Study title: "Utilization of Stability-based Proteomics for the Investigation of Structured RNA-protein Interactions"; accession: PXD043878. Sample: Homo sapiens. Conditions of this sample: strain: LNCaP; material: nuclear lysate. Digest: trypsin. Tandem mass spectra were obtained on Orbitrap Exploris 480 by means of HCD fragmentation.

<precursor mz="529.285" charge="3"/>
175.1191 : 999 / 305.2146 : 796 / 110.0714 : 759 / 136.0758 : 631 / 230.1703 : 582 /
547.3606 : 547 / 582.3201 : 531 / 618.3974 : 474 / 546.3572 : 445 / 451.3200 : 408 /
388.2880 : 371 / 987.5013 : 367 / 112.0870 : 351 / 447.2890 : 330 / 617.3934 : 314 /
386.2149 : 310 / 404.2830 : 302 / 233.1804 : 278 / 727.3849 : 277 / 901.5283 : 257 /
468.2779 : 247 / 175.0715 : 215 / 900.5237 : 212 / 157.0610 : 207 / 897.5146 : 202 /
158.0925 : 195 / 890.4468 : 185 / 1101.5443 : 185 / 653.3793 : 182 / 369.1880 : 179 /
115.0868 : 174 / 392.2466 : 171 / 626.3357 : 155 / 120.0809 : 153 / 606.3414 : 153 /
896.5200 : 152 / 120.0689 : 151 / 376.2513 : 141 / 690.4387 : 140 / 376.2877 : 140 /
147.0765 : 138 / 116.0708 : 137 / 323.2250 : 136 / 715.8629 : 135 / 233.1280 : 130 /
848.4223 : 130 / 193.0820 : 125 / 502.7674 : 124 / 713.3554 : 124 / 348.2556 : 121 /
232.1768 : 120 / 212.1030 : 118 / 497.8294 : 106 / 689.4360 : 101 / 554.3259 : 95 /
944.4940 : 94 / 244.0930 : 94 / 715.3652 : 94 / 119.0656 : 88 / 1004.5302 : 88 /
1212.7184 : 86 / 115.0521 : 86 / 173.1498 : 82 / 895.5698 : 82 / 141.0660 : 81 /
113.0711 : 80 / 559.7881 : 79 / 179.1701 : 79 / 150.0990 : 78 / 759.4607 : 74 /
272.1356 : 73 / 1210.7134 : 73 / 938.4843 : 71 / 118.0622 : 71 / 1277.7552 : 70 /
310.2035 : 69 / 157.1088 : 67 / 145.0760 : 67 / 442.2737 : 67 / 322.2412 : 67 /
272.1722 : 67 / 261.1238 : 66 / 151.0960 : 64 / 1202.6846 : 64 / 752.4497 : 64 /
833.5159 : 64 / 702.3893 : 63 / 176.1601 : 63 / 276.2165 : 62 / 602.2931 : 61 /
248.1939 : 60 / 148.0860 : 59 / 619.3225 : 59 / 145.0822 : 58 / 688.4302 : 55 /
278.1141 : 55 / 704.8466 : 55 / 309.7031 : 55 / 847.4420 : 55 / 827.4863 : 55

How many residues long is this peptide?
Peptide length = 10 residues.

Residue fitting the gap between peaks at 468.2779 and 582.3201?
A residue mass of 114.0429, that of asparagine (N), matches the observed gap of 114.0422.

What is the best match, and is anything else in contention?
(+304.21)-YNPYTTRPNR
Est. probability: 0.99

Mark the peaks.
175.1191 [y1]; 145.0822 [y2^2+]; 386.2149 [y3]; 1004.5302 [y8]; 502.7674 [y8^2+]; 559.7881 [y9^2+]; 468.2779 [b1]; 582.3201 [b2]; 157.1088 [y1-18]; 158.0925 [y1-17]; 272.1356 [y2-17]; 369.1880 [y3-17]; 626.3357 [y5-17]; 727.3849 [y6-17]; 890.4468 [y7-17]; 987.5013 [y8-17]; 1101.5443 [y9-17]; 554.3259 [a2]; 619.3225 [internal PYTTR]; 112.0870 [immonium R-17]; 136.0758 [immonium Y]; 305.2146 [whole tag]